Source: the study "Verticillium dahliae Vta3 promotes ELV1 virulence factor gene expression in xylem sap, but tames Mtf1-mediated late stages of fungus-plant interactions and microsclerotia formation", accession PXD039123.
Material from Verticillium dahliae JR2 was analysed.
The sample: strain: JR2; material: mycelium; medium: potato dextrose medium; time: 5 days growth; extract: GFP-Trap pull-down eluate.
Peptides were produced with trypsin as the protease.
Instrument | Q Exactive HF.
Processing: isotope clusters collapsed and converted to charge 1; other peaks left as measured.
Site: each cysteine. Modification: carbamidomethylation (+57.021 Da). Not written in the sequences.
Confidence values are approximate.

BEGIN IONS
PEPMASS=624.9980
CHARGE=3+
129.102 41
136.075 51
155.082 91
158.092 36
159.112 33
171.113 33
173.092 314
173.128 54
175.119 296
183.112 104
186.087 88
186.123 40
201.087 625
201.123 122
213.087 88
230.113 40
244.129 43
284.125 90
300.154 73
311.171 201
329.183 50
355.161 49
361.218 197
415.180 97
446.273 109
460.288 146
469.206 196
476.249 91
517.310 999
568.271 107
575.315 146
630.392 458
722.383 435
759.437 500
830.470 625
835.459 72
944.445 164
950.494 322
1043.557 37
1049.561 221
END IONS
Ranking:
  VTQFPDAANVAELGVSVR (prob. 99%)
Modified residues: none
Chemical formula: C82H133N23O27
Calculated monoisotopic mass: 1871.9741 Da
Share of listed intensity explained: 77%
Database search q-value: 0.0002
Observed mass: 1871.972 Da
Peak labels: 517.310 y5 | 830.470 y8 | 201.087 AE internal | 759.437 y7 | 630.392 y6 | 173.092 AE-28 internal | 175.119 y1 | 311.171 b3-18 | 361.218 y3 | 469.206 PDAAN internal | 944.445 b9 | 460.288 y4 | 201.123 b2 | 568.271 PDAANV internal | 183.112 b2-18 | 476.249 b4 | 284.125 PDA internal | 186.087 AN internal | 213.087 PD internal | 300.154 VAE internal | 173.128 a2 | 329.183 b3 | 355.161 PDAA internal | 244.129 GVS internal | 230.113 TQ internal | 158.092 y1-17 | 171.113 VA internal